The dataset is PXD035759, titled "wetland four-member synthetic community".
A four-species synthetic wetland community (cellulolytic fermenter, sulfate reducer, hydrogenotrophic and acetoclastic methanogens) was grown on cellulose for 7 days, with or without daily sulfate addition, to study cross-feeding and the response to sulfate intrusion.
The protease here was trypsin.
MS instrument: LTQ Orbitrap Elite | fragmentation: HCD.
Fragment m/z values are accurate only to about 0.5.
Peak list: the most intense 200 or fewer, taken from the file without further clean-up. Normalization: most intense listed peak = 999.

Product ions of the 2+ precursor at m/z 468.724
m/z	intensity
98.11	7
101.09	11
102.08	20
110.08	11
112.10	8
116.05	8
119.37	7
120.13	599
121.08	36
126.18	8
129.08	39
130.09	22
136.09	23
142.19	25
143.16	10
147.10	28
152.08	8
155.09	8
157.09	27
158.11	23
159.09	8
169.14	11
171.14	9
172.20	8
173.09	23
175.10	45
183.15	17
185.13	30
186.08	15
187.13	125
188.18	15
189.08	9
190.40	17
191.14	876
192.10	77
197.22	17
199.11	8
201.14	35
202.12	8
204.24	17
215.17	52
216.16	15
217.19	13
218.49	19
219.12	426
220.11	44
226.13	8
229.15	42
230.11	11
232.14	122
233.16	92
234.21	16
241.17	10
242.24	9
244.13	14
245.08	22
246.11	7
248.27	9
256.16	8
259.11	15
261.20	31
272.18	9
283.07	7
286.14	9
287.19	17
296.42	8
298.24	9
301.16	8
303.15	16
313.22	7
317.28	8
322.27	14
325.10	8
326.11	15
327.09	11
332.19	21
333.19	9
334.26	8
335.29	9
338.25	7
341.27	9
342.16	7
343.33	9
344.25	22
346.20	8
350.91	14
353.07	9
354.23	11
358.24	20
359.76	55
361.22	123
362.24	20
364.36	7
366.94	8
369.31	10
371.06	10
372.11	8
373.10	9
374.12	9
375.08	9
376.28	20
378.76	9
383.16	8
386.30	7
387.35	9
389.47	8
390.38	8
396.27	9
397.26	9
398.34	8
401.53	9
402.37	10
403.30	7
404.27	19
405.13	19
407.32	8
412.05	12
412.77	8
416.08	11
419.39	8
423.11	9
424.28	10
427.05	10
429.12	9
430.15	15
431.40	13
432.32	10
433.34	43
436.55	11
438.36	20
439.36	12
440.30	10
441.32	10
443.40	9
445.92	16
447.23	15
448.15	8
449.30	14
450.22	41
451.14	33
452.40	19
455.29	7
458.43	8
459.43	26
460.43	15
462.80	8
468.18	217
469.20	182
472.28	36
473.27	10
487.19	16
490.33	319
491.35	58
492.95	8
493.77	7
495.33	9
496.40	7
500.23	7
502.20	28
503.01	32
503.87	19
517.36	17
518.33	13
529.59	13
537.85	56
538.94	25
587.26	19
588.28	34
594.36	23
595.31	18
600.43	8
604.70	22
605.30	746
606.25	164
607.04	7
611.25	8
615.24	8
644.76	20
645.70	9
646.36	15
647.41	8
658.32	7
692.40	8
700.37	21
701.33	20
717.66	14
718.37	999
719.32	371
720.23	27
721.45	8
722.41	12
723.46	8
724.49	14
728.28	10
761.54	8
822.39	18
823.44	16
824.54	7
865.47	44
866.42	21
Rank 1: AFLDEEGR, 0.99
Modifications: none; Theoretical neutral mass: 935.4349 Da; Explained intensity: 63%; Backbone bonds with an ion: 7 of 7; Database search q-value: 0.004; Protein match: Endoglucanase (Ccel_2392, B8I5I9); Taxon: Ruminiclostridium cellulolyticum; Neutral mass: 935.433 Da; Stretches of unproven order: none
Peaks accounted for:
  718.37 y6
  191.14 a2
  605.30 y5
  120.13 imm. F
  219.12 b2
  719.32 y6 isotope
  490.33 y4
  606.25 y5 isotope
  361.22 y3
  232.14 y2
  491.35 y4 isotope
  359.76 y6^2+
  215.17 y2-NH3
  175.10 y1
  865.47 y7
  472.28 y4-H2O
  201.14 b2-H2O
  588.28 y5-NH3
  157.09 y1-H2O
  344.25 y3-NH3
  332.19 b3
  700.37 y6-H2O
  866.42 y7 isotope
  362.24 y3 isotope
  473.27 y4-H2O isotope